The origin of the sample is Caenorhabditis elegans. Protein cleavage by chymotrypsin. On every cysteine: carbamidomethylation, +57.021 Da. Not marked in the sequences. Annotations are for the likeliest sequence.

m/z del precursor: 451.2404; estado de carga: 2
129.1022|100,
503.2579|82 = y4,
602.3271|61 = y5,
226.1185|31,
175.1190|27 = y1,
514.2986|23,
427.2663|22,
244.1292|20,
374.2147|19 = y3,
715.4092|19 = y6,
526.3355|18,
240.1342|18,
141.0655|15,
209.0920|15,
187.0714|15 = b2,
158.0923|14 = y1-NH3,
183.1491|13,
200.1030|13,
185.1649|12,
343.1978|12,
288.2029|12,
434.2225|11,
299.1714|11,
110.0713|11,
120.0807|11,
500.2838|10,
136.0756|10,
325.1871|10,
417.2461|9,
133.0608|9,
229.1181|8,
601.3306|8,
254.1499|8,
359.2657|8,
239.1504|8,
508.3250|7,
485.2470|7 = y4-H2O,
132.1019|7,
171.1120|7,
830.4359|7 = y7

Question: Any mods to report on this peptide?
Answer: No, there is none to report.

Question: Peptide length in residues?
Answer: It contains 8 residues.

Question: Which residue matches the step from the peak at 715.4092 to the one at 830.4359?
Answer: gap=115.0267; residue=aspartate (D); residue mass=115.0269

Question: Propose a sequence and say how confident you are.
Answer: {"ADLVEQAR": "99%"}

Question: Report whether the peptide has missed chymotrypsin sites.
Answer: missed=1; after L3.

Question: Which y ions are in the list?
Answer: y1, y3, y4, y5, y6 and y7.

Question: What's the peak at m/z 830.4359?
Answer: That's y7 at m/z 830.4359, in other words the last 7 residues (DLVEQAR), charge 1+.